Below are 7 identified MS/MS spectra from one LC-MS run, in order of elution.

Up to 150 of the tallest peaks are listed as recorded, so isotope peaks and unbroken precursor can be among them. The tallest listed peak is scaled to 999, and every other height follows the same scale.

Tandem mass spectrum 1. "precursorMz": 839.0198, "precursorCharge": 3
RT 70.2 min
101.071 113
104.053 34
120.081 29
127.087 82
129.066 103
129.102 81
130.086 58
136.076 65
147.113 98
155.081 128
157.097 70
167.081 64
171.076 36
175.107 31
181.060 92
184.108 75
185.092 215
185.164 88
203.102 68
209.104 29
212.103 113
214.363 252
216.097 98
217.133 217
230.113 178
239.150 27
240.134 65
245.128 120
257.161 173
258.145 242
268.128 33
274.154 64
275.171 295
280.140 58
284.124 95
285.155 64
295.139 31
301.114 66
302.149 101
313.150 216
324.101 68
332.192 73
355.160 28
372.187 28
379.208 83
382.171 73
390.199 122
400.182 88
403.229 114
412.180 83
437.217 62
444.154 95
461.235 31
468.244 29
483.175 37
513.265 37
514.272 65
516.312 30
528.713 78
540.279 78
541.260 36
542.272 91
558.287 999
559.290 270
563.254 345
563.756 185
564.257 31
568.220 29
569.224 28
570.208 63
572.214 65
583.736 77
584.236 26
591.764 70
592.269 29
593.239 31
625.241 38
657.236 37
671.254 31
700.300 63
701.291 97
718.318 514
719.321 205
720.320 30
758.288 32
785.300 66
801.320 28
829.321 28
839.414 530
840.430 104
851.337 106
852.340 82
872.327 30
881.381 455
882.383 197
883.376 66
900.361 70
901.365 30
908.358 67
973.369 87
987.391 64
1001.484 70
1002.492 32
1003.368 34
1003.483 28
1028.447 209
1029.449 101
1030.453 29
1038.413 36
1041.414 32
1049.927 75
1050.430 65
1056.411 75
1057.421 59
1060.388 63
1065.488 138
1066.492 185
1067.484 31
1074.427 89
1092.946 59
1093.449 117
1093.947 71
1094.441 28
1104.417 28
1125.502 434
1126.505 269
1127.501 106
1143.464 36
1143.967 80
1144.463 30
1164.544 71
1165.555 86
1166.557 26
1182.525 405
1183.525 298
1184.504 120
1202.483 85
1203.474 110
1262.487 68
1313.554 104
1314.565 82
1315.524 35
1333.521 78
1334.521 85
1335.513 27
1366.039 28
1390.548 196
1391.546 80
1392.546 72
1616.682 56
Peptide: GSTTSGC[Carbamidomethyl]GHASAQMGPFYC[Carbamidomethyl]PADQK (prob. 0.98)
Theoretical neutral mass: 2514.0362 Da; Intensity explained: 62%
Peak annotations:
101.071: imm(Q)
104.053: imm(M)
120.081: imm(F)
127.087: internal-GP-28
129.102: y1-18
130.086: y1-17
136.076: imm(Y)
147.113: y1
155.081: internal-GP
175.107: internal-TT-28
185.092: internal-TT-18
203.102: internal-TT
209.104: internal-HA
212.103: internal-ASA-18
217.133: internal-PF-28
230.113: internal-ASA
245.128: internal-PF
257.161: y2-18
258.145: y2-17
275.171: y2
284.124: internal-PAD
302.149: internal-GPF
324.101: internal-YC[Carbamidomethyl]
372.187: y3-18
390.199: y3
412.180: internal-PADQ
444.154: internal-C[Carbamidomethyl]PAD
461.235: y4
528.713: b12-18^2
540.279: y5-18
541.260: y5-17
558.287: y5
559.290: y5 iso1
563.254: y9^2
563.756: y9^2 iso1
564.257: y9^2 iso2
568.220: internal-PFYC[Carbamidomethyl]
591.764: y10^2
592.269: y10^2 iso1
700.300: y6-18
701.291: y6-17
718.318: y6
719.321: y6 iso1
720.320: y6 iso2
881.381: y7
882.383: y7 iso1
1028.447: y8
1029.449: y8 iso1
1030.453: y8 iso2
1056.411: b12-18
1057.421: b12-18 iso1
1074.427: b12
1125.502: y9
1126.505: y9 iso1
1127.501: y9 iso2
1182.525: y10
1183.525: y10 iso1
1202.483: b13
1313.554: y11
1314.565: y11 iso1
1315.524: b14-18
1333.521: b14
1334.521: b14 iso1
1390.548: b15
1391.546: b15 iso1
1392.546: b15 iso2

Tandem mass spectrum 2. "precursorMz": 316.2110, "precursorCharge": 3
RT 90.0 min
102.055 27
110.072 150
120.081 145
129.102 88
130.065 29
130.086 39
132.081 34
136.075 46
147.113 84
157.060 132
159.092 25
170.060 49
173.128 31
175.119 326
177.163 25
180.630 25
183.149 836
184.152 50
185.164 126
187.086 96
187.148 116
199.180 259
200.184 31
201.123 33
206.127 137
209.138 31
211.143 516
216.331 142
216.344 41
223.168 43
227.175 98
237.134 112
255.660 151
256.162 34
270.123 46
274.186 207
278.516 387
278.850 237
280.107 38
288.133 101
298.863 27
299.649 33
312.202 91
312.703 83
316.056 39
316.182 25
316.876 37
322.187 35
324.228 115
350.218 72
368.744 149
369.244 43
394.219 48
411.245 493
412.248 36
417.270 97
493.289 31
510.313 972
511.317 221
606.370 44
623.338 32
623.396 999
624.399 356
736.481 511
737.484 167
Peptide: LPLIVHVR (prob. 0.99)
Theoretical neutral mass: 945.6124 Da; Intensity explained: 81%
Peak annotations:
110.072: imm(H)
175.119: y1
183.149: a2
184.152: a2 iso1
199.180: internal-LI-28
200.184: internal-LI-28 iso1
206.127: y3^2
209.138: internal-VH-28
211.143: b2
227.175: internal-LI
237.134: internal-VH
255.660: y4^2
256.162: y4^2 iso1
274.186: y2
278.516: y7^3
278.850: y7^3 iso1
312.202: y5^2
324.228: b3
350.218: internal-IVH
368.744: y6^2
369.244: y6^2 iso1
394.219: y3-17
411.245: y3
412.248: y3 iso1
417.270: y7^2
493.289: y4-17
510.313: y4
511.317: y4 iso1
606.370: y5-17
623.396: y5
624.399: y5 iso1
736.481: y6
737.484: y6 iso1

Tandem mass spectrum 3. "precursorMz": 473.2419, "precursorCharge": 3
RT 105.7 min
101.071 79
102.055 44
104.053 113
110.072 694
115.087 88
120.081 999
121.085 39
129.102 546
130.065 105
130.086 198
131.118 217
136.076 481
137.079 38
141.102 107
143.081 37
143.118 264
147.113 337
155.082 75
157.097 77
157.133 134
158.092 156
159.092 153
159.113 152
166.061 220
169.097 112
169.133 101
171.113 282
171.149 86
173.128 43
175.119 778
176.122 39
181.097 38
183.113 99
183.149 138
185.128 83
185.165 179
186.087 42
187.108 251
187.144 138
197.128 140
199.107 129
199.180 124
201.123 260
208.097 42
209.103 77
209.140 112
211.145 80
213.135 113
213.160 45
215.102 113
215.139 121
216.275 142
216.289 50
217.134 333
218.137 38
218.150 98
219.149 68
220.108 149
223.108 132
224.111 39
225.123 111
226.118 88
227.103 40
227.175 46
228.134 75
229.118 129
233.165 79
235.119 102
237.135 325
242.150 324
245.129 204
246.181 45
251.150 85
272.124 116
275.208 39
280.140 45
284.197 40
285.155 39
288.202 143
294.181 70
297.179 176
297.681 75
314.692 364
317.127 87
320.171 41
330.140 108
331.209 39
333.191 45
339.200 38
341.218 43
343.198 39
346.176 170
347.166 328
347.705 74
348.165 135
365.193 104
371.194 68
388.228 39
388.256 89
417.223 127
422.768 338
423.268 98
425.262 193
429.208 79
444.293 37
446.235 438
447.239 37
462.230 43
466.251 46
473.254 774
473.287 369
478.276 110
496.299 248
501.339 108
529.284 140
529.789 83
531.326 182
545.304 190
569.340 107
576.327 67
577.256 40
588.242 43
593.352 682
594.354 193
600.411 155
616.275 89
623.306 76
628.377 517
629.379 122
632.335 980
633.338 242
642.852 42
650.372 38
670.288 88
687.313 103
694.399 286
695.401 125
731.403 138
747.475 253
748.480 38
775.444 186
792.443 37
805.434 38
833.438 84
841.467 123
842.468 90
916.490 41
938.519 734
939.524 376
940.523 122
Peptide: VDGVMNAVSVVGDR (prob. 0.99)
Theoretical neutral mass: 1416.7031 Da; Intensity explained: 19%
Peak annotations:
104.053: imm(M)
158.092: y1-17
175.119: y1
176.122: y1 iso1
187.108: a2
215.102: b2
272.124: b3
285.155: internal-NAV
317.127: internal-MNA
330.140: y3-17
343.198: a4
347.166: y3
371.194: b4
429.208: y4-17
446.235: y4
447.239: y4 iso1
545.304: y5
616.275: b6
632.335: y6
633.338: y6 iso1
670.288: b7-17
687.313: b7
731.403: y7
916.490: y9

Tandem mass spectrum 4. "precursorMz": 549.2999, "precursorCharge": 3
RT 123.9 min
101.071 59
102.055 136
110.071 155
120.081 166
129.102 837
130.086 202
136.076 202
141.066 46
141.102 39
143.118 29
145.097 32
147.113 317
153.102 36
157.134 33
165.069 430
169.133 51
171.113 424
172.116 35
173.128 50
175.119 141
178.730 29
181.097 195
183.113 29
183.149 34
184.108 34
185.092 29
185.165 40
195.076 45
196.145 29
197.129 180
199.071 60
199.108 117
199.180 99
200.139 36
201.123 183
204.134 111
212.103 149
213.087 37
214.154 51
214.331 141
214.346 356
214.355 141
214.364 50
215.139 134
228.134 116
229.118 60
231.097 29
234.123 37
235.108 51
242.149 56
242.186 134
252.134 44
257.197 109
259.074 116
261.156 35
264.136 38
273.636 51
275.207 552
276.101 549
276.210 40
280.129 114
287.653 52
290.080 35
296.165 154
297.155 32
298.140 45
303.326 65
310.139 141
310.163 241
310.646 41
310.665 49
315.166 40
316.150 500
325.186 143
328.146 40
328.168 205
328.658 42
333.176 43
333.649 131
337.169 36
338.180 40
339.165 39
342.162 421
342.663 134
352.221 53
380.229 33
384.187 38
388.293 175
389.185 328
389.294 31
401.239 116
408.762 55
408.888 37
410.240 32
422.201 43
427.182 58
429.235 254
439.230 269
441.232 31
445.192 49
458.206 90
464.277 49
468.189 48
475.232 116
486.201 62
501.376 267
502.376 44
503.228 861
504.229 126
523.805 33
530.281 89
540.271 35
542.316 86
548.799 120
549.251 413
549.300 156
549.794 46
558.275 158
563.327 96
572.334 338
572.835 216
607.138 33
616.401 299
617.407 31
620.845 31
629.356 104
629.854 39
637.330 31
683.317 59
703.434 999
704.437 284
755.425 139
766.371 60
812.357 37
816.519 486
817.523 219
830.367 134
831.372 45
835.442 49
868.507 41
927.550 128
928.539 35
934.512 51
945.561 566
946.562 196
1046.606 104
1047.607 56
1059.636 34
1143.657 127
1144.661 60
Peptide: M[Oxidation]QLNPTEISDLIKK (prob. 0.99)
Theoretical neutral mass: 1644.8757 Da; Intensity explained: 65%
Peak annotations:
101.071: imm(Q)
102.055: imm(E)
129.102: y1-18
130.086: y1-17
147.113: y1
171.113: internal-PT-28
172.116: internal-PT-28 iso1
173.128: internal-IS-28
181.097: internal-PT-18
183.113: internal-IS-18
199.108: internal-PT
200.139: internal-LN-28
201.123: internal-IS
212.103: b2-64
213.087: internal-TE-18
214.154: internal-QL-28
228.134: internal-LN
229.118: internal-DL
231.097: internal-TE
242.149: internal-QL
242.186: internal-IK
257.197: y2-18
259.074: b2-17
275.207: y2
276.101: b2
276.210: y2 iso1
298.140: internal-ISD-18
316.150: internal-ISD
325.186: b3-64
352.221: y6^2
388.293: y3
389.185: b3
389.294: y3 iso1
408.762: y7^2
429.235: internal-ISDL
439.230: b4-64
441.232: internal-PTEI
445.192: internal-EISD
464.277: y8-18^2
475.232: a4
486.201: b4-17
501.376: y4
502.376: y4 iso1
503.228: b4
504.229: b4 iso1
523.805: y9^2
549.300: precursor^3
563.327: y10-18^2
572.334: y10^2
572.835: y10^2 iso1
616.401: y5
617.407: y5 iso1
620.845: y11-17^2
629.356: y11^2
629.854: y11^2 iso1
637.330: b6-64
683.317: b6-18
703.434: y6
704.437: y6 iso1
766.371: b7-64
812.357: b7-18
816.519: y7
817.523: y7 iso1
830.367: b7
831.372: b7 iso1
927.550: y8-18
928.539: y8-17
945.561: y8
946.562: y8 iso1
1046.606: y9
1047.607: y9 iso1
1143.657: y10
1144.661: y10 iso1

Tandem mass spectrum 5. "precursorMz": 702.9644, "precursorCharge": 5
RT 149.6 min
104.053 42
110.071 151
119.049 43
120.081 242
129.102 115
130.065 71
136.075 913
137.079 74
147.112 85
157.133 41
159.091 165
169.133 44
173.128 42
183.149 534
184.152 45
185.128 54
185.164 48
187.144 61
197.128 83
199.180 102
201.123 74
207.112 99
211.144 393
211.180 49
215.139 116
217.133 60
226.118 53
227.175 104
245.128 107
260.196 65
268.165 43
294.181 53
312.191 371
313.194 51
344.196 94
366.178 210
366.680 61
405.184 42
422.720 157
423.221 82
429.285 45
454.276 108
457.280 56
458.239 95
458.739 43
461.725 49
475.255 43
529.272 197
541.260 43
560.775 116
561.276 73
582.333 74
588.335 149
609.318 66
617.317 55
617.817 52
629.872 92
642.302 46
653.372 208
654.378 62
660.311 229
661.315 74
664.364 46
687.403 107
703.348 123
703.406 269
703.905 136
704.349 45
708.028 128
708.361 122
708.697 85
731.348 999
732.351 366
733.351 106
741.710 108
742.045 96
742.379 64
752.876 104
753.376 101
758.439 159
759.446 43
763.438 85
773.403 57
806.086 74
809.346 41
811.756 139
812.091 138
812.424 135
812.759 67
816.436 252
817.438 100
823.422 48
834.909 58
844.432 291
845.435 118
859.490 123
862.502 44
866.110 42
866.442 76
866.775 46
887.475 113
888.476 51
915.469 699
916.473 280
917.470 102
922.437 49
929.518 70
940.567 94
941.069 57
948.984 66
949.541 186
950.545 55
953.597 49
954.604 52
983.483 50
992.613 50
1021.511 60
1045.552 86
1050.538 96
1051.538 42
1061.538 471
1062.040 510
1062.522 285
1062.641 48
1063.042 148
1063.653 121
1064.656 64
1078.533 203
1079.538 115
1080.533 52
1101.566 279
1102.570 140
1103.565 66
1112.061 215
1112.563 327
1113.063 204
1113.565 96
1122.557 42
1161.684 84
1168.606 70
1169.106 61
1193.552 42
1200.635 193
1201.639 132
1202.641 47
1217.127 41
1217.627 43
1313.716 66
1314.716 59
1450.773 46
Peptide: RASVDMAIAYPITPQSEVMHLVGDIYAQGHIK (prob. 0.99)
Theoretical neutral mass: 3509.7799 Da; Intensity explained: 71%
Peak annotations:
104.053: imm(M)
110.071: imm(H)
129.102: y1-18
136.075: imm(Y)
137.079: imm(Y) iso1
147.112: y1
157.133: internal-AI-28
183.149: internal-PI-28
184.152: internal-PI-28 iso1
185.128: internal-AI
187.144: internal-IT-28
197.128: internal-IT-18
211.144: internal-PI
215.139: internal-IT
226.118: internal-PQ
260.196: y2
294.181: internal-PIT-18
312.191: internal-PIT
313.194: internal-PIT iso1
366.178: b7^2
366.680: b7^2 iso1
422.720: b8^2
423.221: b8^2 iso1
454.276: y4
458.239: b9^2
458.739: b9^2 iso1
475.255: internal-YPIT
529.272: b5
541.260: internal-PQSEV
582.333: y5
642.302: b6-18
653.372: y6
654.378: y6 iso1
660.311: b6
661.315: b6 iso1
708.028: y19^3
708.361: y19^3 iso1
708.697: y19^3 iso2
731.348: b7
732.351: b7 iso1
733.351: b7 iso2
741.710: y20^3
742.045: y20^3 iso1
742.379: y20^3 iso2
811.756: y22^3
812.091: y22^3 iso1
812.424: y22^3 iso2
812.759: y22^3 iso3
816.436: y7
817.438: y7 iso1
844.432: b8
845.435: b8 iso1
866.110: y23^3
866.442: y23^3 iso1
866.775: y23^3 iso2
887.475: a9
888.476: a9 iso1
915.469: b9
916.473: b9 iso1
917.470: b9 iso2
929.518: y8
948.984: y17^2
1050.538: a10
1051.538: a10 iso1
1061.538: y19^2
1062.040: y19^2 iso1
1078.533: b10
1079.538: b10 iso1
1080.533: b10 iso2
1101.566: y10
1102.570: y10 iso1
1103.565: y10 iso2
1112.061: y20^2
1112.563: y20^2 iso1
1113.063: y20^2 iso2
1113.565: y20^2 iso3
1168.606: y21^2
1169.106: y21^2 iso1
1200.635: y11
1201.639: y11 iso1
1202.641: y11 iso2
1217.127: y22^2
1217.627: y22^2 iso1
1313.716: y12
1314.716: y12 iso1
1450.773: y13

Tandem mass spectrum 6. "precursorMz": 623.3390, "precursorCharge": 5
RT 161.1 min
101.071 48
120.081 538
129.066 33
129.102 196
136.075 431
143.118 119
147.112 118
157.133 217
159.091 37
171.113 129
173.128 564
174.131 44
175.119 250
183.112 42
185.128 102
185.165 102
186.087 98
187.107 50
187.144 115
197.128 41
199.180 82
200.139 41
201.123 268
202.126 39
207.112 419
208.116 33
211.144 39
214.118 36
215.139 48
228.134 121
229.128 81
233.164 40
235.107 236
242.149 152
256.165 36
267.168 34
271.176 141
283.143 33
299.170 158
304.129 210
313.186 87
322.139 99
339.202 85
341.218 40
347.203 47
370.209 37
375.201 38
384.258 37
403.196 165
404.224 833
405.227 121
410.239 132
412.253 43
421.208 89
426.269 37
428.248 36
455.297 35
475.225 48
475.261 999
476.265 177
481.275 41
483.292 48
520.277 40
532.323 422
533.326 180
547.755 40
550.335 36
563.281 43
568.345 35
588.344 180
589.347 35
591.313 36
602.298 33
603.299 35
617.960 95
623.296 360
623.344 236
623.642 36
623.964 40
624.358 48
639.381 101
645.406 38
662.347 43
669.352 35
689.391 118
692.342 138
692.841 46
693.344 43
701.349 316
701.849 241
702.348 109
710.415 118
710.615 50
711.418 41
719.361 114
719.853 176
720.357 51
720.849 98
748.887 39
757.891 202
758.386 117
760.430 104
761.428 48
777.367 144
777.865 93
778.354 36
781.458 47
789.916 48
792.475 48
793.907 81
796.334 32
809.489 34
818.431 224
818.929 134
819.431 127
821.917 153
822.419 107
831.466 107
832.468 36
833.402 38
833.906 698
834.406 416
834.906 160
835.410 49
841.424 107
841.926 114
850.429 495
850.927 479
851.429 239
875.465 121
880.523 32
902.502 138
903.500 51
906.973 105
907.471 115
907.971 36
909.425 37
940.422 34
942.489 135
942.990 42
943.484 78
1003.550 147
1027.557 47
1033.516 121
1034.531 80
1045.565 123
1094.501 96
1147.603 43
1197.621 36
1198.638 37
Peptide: AYSVVAAGVGLGLAALGGAIGM[Oxidation]GHTAAATIAGTAR (prob. 0.99)
Theoretical neutral mass: 3111.6499 Da; Intensity explained: 58%
Peak annotations:
101.071: internal-AG-28
129.066: internal-AG
136.075: imm(Y)
143.118: internal-VA-28
157.133: internal-LA-28
171.113: internal-VA
175.119: y1
185.128: internal-LA
186.087: internal-GGA
187.107: internal-SV
187.144: internal-TI-28
197.128: internal-TI-18
207.112: a2
208.116: a2 iso1
214.118: internal-GVG
215.139: internal-TI
228.134: internal-AGV
229.128: y2-17
235.107: b2
242.149: internal-VAA
256.165: internal-LAA
299.170: internal-VAAG
304.129: b3-18
313.186: internal-GLAA
322.139: b3
341.218: internal-VVAA
347.203: y3
403.196: b4-18
404.224: y4
405.227: y4 iso1
421.208: b4
475.261: y5
476.265: y5 iso1
520.277: b5
588.344: y6
589.347: y6 iso1
591.313: b6
662.347: b7
669.352: y15-64^2
689.391: y7
692.342: y15-18^2
692.841: y15-18^2 iso1
693.344: y15-18^2 iso2
701.349: y15^2
701.849: y15^2 iso1
702.348: y15^2 iso2
748.887: y16-18^2
757.891: y16^2
758.386: y16^2 iso1
760.430: y8
761.428: y8 iso1
789.916: y18-64^2
818.431: b9
819.431: b9 iso1
821.917: y18^2
822.419: y18^2 iso1
831.466: y9
832.468: y9 iso1
841.424: y19-18^2
841.926: y19-18^2 iso1
850.429: y19^2
850.927: y19^2 iso1
851.429: y19^2 iso2
875.465: b10
902.502: y10
903.500: y10 iso1
906.973: y20^2
907.471: y20^2 iso1
907.971: y20^2 iso2
942.489: y21^2
942.990: y21^2 iso1
943.484: y21^2 iso2
1003.550: y11
1027.557: b12-18
1045.565: b12
1197.621: y13

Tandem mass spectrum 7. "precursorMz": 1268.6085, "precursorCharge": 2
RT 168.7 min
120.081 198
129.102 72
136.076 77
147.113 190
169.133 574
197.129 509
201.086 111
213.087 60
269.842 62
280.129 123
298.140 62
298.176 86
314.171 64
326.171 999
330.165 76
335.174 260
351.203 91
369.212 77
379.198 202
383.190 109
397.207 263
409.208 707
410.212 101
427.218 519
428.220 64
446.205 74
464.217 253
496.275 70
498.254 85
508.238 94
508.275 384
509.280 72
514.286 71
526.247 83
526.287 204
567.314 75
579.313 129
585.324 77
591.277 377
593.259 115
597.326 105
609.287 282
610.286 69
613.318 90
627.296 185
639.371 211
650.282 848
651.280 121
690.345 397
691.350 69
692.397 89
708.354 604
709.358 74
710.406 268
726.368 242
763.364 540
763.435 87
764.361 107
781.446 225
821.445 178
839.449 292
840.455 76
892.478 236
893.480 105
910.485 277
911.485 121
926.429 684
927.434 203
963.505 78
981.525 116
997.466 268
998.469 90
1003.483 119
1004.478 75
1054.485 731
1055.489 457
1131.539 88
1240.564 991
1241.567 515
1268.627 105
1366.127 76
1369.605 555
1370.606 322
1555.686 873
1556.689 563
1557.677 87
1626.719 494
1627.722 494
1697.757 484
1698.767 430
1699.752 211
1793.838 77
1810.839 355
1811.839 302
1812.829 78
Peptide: EAPVETVLAAWEWGAYLGEEGMK (prob. 0.99)
Theoretical neutral mass: 2535.1992 Da; Intensity explained: 79%
Peak annotations:
129.102: y1-18
136.076: imm(Y)
147.113: y1
169.133: internal-PV-28
197.129: internal-PV
201.086: b2
280.129: b3-18
298.140: b3
326.171: internal-PVE
330.165: internal-VET
335.174: y3
369.212: a4
379.198: b4-18
397.207: b4
427.218: internal-PVET
428.220: internal-PVET iso1
446.205: y4-18
464.217: y4
498.254: a5
508.238: b5-18
526.247: b5
526.287: internal-PVETV
593.259: y5
609.287: b6-18
610.286: b6-18 iso1
627.296: b6
639.371: internal-PVETVL
650.282: y6
651.280: y6 iso1
708.354: b7-18
709.358: b7-18 iso1
726.368: b7
763.364: y7
764.361: y7 iso1
821.445: b8-18
839.449: b8
840.455: b8 iso1
892.478: b9-18
893.480: b9-18 iso1
910.485: b9
911.485: b9 iso1
926.429: y8
927.434: y8 iso1
963.505: b10-18
981.525: b10
997.466: y9
998.469: y9 iso1
1054.485: y10
1055.489: y10 iso1
1240.564: y11
1241.567: y11 iso1
1369.605: y12
1370.606: y12 iso1
1555.686: y13
1556.689: y13 iso1
1626.719: y14
1627.722: y14 iso1
1697.757: y15
1698.767: y15 iso1
1810.839: y16
1811.839: y16 iso1
1812.829: y16 iso2

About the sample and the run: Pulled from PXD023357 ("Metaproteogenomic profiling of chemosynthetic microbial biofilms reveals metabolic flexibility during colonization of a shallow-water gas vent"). Metaproteogenomic study of filamentous chemosynthetic microbial biofilms at a shallow-water CO2/H2S gas vent, comparing a young biofilm (grown 4 days on glass slides) with an established filament community on rocks. One sample of each stage was analysed by label-free metaproteomics, with metagenomes used for protein identification. The sample: organism: microbial mat metagenome (Epsilon- and Gammaproteobacteria); material: filamentous microbial biofilm; setting: shallow-water marine gas vent, about 3 m depth; extract: total protein, Laemmli buffer and urea, in-gel trypsin digest; method: label-free nanoLC-MS/MS, C18, Q Exactive HF, data-dependent acquisition. Digested with trypsin.